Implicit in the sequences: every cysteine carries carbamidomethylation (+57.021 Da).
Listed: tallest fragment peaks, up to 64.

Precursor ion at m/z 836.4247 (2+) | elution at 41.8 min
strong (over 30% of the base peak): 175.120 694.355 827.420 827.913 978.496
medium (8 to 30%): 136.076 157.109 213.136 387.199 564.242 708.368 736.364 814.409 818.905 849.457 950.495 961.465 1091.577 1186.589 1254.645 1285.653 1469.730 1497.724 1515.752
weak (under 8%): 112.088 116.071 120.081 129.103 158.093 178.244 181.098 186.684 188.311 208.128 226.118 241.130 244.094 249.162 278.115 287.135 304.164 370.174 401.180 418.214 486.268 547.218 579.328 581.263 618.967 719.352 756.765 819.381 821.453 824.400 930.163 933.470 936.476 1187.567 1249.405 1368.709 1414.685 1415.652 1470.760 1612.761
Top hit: RTEVSYLEIYNER (prob. 99%)
Modifications: none
Elemental formula: C73H114N20O25
Theoretical neutral mass: 1670.8264 Da
Precursor mass error: +5.0 ppm
Intensity explained: 81%
Cleavages seen: 11 of 12
Species: Homo sapiens
Precursor neutral mass: 1670.835 Da
Order not shown by the fragments: S5-Y6
Interpreted peaks: immonium R-NH3 (112.09); immonium Y (136.08); y1-H2O (157.11); y1-NH3 (158.09); y1 (175.12); b2-NH3 (241.13); int(NE) (244.09); int(YN) (278.12); y2-NH3 (287.14); y2 (304.16); b3-NH3 (370.17); b3 (387.20); y3-NH3 (401.18); b4 (486.27); y4-NH3 (564.24); y4 (581.26); y5 (694.36); a6 (708.37); b6 (736.36); a7 (821.45); p-H2O++ (827.42); p-NH3++ (827.91); b7 (849.46); y7 (936.48); a8 (950.50); b8-NH3 (961.47); b8 (978.50); b9 (1091.58); y9 (1186.59); b10 (1254.65); y10 (1285.65); y11 (1414.69); a12 (1469.73); b12 (1497.72); y12 (1515.75)

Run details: The sample comes from Homo sapiens. Fragmentation used: HCD.